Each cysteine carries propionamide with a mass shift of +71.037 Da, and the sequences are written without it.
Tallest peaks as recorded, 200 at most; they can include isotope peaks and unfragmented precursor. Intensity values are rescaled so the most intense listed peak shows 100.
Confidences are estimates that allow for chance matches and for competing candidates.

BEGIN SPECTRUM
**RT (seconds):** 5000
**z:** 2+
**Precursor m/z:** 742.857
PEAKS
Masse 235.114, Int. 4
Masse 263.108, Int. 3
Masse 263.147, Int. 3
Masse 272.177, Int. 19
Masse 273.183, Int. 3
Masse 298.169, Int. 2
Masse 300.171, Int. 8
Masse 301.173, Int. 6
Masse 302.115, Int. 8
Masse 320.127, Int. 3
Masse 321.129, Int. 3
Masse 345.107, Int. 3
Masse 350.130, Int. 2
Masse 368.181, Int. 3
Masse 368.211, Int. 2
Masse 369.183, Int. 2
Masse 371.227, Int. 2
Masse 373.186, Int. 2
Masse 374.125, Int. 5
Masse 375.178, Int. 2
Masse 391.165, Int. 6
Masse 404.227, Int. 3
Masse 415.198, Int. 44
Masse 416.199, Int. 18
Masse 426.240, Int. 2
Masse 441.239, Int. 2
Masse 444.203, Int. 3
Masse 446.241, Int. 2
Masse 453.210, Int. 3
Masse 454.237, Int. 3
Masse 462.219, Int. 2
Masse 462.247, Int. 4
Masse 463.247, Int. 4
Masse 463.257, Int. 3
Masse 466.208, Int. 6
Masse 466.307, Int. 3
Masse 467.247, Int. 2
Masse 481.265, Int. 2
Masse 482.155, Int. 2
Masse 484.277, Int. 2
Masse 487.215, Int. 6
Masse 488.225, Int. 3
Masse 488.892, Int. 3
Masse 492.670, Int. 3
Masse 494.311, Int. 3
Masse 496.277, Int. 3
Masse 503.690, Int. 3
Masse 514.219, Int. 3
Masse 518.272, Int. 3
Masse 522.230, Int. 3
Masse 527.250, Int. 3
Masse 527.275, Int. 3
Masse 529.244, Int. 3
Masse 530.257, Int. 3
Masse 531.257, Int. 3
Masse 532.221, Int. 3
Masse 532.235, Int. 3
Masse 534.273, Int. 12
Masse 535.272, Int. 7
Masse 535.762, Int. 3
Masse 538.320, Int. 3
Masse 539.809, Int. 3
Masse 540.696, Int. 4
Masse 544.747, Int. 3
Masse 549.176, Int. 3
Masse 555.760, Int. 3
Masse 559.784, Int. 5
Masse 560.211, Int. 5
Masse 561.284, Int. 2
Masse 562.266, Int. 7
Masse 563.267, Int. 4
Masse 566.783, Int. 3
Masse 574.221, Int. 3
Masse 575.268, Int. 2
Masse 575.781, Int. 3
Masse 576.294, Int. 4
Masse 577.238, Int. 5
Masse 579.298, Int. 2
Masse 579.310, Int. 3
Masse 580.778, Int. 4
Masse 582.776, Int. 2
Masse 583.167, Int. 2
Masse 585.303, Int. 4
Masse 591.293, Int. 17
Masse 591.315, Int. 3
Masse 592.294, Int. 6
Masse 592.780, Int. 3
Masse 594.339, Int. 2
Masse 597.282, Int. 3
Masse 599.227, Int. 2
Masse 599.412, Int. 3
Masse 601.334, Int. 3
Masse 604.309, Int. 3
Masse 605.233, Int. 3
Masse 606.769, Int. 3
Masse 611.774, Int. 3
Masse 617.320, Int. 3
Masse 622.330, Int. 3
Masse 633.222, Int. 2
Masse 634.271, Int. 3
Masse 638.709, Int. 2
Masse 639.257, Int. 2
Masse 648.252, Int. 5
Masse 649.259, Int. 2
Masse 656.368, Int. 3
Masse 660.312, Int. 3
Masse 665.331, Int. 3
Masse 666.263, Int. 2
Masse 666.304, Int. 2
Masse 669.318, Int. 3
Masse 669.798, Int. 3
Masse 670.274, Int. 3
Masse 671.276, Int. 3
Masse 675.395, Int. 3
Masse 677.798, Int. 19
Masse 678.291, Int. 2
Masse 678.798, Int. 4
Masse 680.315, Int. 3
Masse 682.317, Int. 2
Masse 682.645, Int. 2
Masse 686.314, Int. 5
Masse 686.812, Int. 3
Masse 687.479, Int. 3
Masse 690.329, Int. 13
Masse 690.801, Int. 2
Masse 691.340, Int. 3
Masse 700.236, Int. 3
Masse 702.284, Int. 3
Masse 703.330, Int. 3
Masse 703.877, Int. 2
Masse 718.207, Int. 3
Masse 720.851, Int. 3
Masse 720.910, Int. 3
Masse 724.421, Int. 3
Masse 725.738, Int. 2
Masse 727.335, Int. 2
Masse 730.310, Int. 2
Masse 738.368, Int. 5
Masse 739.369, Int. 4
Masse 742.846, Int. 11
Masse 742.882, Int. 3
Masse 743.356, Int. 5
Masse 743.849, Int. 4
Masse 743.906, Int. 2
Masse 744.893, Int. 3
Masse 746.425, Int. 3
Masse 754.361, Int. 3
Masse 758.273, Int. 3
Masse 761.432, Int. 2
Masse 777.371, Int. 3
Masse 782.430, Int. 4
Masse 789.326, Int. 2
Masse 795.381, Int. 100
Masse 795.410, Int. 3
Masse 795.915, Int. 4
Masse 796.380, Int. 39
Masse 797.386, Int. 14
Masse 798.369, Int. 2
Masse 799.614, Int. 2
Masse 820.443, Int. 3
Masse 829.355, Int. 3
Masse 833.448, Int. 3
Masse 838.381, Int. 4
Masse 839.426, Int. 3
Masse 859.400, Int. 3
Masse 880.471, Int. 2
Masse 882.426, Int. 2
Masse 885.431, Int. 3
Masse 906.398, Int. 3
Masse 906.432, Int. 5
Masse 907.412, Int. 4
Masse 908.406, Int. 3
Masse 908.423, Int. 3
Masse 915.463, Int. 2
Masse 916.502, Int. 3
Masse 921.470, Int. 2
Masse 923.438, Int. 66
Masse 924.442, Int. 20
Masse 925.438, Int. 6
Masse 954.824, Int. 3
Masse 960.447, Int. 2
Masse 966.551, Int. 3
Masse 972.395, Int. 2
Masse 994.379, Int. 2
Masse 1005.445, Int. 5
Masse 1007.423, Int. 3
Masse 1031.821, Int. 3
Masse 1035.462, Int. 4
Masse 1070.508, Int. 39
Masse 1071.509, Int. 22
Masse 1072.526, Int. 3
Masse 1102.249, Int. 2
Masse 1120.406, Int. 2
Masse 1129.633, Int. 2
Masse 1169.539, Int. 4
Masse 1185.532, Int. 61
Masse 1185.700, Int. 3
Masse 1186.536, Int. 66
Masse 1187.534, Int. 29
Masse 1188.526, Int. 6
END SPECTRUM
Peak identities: 272.177 (a2), 273.183 (a2 13C), 300.171 (b2), 302.115 (int. WD), 391.165 (int. DFQ), 415.198 (b3), 416.199 (b3 13C), 462.219 (y7²⁺), 462.247 (y3), 527.250 (y8-NH3²⁺), 534.273 (a4), 535.272 (a4 13C), 535.762 (y8²⁺), 562.266 (b4), 563.267 (b4 13C), 577.238 (int. WDFQ), 591.293 (y4), 592.294 (y4 13C), 677.798 (y10-NH3²⁺), 686.314 (y10²⁺), 686.812 (y10²⁺ 13C), 690.329 (b5), 730.310 (b6-NH3), 738.368 (y5), 739.369 (y5 13C), 777.371 (y6-H2O), 795.381 (y6), 796.380 (y6 13C), 797.386 (y6 13C2), 923.438 (y7), 924.442 (y7 13C), 925.438 (y7 13C2), 1005.445 (b8-H2O), 1070.508 (y8), 1071.509 (y8 13C), 1185.532 (y9), 1186.536 (y9 13C), 1187.534 (y9 13C2)
Putative peptide: LWDFQGFECIR
Est. probability: 0.99
Molecular formula: C69H97N17O18S; Theoretical neutral mass: 1483.6918 Da; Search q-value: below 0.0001; From protein: Platelet-activating factor acetylhydrolase IB subunit beta (PAFAH1B1, P43034); Order not shown by the fragments: C9-R11

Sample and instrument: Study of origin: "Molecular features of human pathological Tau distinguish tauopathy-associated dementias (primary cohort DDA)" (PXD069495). The sample comes from Homo sapiens. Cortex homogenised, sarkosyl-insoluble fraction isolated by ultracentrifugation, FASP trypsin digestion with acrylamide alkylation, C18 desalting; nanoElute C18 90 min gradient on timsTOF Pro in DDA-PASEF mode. The sample: material: cerebral cortex; clinical group: chronic traumatic encephalopathy; extract: sarkosyl-insoluble fraction. Protease used: trypsin. Instrument = timsTOF Pro.